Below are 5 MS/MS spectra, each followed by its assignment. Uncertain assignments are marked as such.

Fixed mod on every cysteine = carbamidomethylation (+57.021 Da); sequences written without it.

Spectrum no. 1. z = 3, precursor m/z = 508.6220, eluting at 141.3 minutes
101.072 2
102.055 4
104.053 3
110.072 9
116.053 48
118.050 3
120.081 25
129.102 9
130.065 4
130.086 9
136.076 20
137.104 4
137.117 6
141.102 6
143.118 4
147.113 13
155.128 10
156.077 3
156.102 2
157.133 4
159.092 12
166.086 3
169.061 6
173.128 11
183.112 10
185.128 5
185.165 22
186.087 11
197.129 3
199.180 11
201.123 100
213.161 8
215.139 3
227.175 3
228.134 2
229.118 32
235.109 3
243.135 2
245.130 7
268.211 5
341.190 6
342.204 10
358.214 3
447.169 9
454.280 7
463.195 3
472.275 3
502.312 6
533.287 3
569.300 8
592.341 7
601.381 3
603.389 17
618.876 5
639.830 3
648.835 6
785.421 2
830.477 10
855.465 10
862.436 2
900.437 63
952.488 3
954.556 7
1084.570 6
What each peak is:
y1	147.113
y5	603.389
y7	855.465
y8	954.556
b2	229.118
b3	342.204
b11^2+	639.830
y1-H2O	129.102
y1-NH3	130.086
y9-H2O^2+	533.287
a2	201.123
int. PFI	358.214
immonium E	102.055
immonium H	110.072
immonium F	120.081
Leading candidate: DILVEVN[+0.9840]HPFIVK
Confidence: firm, 99%
Not ruled out: -
Bonds covered: 7 of 12

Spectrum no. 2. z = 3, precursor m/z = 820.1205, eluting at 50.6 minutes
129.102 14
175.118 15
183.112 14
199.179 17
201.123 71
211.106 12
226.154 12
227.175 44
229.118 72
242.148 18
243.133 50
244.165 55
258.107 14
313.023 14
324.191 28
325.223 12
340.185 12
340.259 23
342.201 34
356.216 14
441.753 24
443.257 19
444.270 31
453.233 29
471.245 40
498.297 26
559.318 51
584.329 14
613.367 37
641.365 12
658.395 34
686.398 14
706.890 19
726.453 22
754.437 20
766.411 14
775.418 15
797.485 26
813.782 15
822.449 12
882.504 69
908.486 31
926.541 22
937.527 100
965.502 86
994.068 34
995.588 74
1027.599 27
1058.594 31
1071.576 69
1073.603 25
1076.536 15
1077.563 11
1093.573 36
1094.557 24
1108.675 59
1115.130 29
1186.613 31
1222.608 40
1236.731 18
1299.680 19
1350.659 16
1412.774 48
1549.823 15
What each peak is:
y2	244.165
y4	443.257
y6	613.367
y7	726.453
y8	797.485
y9	926.541
y10	1073.603
y13	1412.774
y13^2+	706.890
y14	1549.823
y14^2+	775.418
y17^2+	937.527
y18^2+	994.068
y19^2+	1058.594
y20^2+	1115.130
b2	229.118
b3	342.201
b4	471.245
b5	584.329
y1-H2O	129.102
y2-H2O	226.154
y14-H2O^2+	766.411
b2-H2O	211.106
b3-H2O	324.191
b4-H2O	453.233
b9-H2O	1027.599
b14-NH3^2+	822.449
a2	201.123
precursor-H2O^3+	813.782
int. ALG	242.148
int. IE	243.133
int. PVK	325.223
int. ELP	340.185
int. IEL	356.216
Leading candidate: EVIELPVKHPELFEALGIAQPK selected as M+1
Confidence: good, 90%
Not ruled out: -
Bonds covered: 13 of 21 | Organism: Homo sapiens

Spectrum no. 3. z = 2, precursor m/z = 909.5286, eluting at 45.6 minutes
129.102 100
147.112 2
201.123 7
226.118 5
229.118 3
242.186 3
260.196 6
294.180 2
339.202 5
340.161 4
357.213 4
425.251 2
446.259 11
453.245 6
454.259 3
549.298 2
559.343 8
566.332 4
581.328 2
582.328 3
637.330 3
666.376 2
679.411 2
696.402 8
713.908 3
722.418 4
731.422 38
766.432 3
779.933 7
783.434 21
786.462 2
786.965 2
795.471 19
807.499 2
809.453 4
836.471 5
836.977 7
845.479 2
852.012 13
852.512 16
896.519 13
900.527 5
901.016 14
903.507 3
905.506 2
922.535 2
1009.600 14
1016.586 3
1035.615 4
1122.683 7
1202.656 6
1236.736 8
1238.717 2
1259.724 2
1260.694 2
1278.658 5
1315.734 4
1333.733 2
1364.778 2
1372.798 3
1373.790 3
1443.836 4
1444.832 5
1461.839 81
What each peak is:
y1	147.112
y2	260.196
y4	446.259
y5	559.343
y6	696.402
y7	783.434
y8	896.519
y9	1009.600
y10	1122.683
y11	1236.736
y12	1364.778
y13	1461.839
y13^2+	731.422
y14^2+	795.471
y15^2+	852.012
b2	229.118
b3	357.213
b5	582.328
b7	809.453
b8	922.535
b9	1035.615
b12	1372.798
b14^2+	779.933
b15^2+	836.471
y1-H2O	129.102
y2-H2O	242.186
y13-H2O	1443.836
y13-H2O^2+	722.418
y14-H2O^2+	786.462
y14-NH3^2+	786.965
b3-H2O	339.202
b8-NH3	905.506
a2	201.123
precursor-H2O^2+	900.527
precursor-NH3^2+	901.016
int. PQ	226.118
int. PQN	340.161
int. PQNL	453.245
int. PQNLL	566.332
int. PQNLLI	679.411
b15^2+ iso1	836.977
y15^2+ iso1	852.512
b12 iso1	1373.790
y13-H2O iso1	1444.832
Leading candidate: DLKPQNLLISHLGELK
Confidence: firm, 99%
Not ruled out: -
Bonds covered: 14 of 15 | Organism: Homo sapiens

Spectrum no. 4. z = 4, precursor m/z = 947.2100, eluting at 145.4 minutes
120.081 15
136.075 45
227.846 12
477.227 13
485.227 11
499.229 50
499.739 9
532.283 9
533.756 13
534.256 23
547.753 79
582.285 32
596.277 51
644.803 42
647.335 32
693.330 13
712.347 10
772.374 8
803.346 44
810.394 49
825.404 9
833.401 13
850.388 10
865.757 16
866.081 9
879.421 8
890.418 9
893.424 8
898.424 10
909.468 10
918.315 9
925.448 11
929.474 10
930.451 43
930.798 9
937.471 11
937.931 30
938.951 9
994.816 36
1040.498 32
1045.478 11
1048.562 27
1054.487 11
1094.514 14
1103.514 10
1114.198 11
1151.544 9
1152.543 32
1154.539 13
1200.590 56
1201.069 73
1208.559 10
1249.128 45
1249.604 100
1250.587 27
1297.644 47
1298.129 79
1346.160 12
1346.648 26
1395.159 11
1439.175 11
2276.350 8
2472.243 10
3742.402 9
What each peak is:
y4	477.227
y6	647.335
y7	810.394
y8	909.468
y9	1040.498
y20^2+	1103.514
y22^2+	1200.590
y23^2+	1249.128
y24^2+	1297.644
y25^2+	1346.160
y28^3+	994.816
b7	803.346
b9^2+	499.229
b10	1094.514
b10^2+	547.753
b11^2+	596.277
b12^2+	644.803
b13^2+	693.330
immonium Y	136.075
Leading candidate: YGPQYGHPPPPPPPPEYGPHADSPVLMVYGLDQSK selected as M+1
Confidence: good, 90%
Not ruled out: -
Bonds covered: 12 of 34 | Organism: Homo sapiens

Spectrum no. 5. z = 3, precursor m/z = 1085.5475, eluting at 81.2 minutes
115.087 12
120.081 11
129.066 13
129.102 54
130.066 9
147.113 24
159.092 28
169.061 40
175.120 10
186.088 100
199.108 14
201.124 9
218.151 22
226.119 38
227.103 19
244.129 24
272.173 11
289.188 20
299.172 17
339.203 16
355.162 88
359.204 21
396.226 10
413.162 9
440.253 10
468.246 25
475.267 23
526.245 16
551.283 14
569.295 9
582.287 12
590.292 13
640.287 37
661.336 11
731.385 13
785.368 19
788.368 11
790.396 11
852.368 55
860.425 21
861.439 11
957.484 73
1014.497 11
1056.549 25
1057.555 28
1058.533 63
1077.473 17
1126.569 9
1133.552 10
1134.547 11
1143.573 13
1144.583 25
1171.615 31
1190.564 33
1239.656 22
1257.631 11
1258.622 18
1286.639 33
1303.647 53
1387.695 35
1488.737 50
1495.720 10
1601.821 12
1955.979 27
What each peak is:
y1	147.113
y2	218.151
y3	289.188
y4	475.267
y5	590.292
y6	661.336
y8	860.425
y10	1056.549
y11	1143.573
y12	1257.631
b2	186.088
b3	299.172
b10	1133.552
y1-H2O	129.102
y2-NH3	201.124
b2-NH3	169.061
int. PVAQ	396.226
int. PVAQAD	582.287
immonium F	120.081
immonium W	159.092
y10 iso1	1057.555
b10 iso1	1134.547
y11 iso1	1144.583
Leading candidate: GQLSDDEKFLFVDKNFINSPVAQADWAAK selected as M+1
Confidence: fair, 80%
Not ruled out: GQLSDDEKFLFVDKNFIN[+0.9840]SPVAQADWAAK (speculative, 5%); none of these (speculative, 15%)
Organism: Homo sapiens

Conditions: The biological source of the sample is Homo sapiens. Digestion protease: trypsin. Fragmented using HCD.